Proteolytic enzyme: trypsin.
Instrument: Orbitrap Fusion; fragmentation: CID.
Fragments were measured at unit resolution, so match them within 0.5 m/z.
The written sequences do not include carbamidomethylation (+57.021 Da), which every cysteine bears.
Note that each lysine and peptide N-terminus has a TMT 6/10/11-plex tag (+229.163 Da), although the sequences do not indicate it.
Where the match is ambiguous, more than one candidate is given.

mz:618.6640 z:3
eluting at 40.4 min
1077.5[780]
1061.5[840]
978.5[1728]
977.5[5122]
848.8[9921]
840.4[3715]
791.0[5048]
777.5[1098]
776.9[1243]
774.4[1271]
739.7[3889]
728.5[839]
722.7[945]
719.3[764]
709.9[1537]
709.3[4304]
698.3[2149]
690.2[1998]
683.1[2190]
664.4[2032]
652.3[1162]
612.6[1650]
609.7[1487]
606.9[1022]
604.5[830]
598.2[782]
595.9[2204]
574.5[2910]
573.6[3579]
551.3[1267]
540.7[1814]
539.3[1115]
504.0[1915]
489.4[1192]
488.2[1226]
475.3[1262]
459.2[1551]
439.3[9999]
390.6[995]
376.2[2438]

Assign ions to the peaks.
y4	551.3
y5	664.4
y6	777.5
y8	977.5
y11(2+)	698.3
b3	459.2
b6(2+)	439.3
b7(2+)	504.0
b8	1077.5
b8(2+)	539.3
b9(2+)	595.9
b10(2+)	652.3
b11(2+)	709.3
b12(2+)	791.0
b13(2+)	840.4
b4-NH3	598.2
p-H2O(3+)	612.6
y8 iso1	978.5

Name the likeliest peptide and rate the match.
GGDRFDEAIINYVR
Est. probability: 99%